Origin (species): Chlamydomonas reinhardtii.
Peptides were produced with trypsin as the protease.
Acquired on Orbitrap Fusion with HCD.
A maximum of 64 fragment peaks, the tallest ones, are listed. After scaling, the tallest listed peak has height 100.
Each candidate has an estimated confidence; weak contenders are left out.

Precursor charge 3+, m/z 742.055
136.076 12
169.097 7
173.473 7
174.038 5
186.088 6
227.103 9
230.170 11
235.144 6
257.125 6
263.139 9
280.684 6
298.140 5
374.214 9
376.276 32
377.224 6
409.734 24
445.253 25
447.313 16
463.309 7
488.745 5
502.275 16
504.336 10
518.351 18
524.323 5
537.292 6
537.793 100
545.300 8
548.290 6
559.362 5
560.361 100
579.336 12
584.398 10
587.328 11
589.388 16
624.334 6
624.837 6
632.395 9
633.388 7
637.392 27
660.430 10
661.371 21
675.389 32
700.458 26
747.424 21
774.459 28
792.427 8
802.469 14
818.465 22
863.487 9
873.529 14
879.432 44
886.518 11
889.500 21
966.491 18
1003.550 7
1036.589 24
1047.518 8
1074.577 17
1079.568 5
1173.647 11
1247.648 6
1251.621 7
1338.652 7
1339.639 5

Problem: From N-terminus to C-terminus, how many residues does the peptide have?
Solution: A total of 17 residues.

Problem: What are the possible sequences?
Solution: [+229.1629]-FFLPEGSEDSPEAAAAK[+229.1629] - high, 99%

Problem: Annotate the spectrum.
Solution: 230.170 -> whole tag | 376.276 -> y1 | 447.313 -> y2 | 518.351 -> y3 | 589.388 -> y4 | 637.392 -> b3 | 660.430 -> y5 | 863.487 -> b5 | 886.518 -> y7 | 1251.621 -> b9 | 1338.652 -> b10

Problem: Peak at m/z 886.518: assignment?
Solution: At m/z 886.518 the ion is y7, which denotes the last 7 residues (PEAAAAK), charge 1+.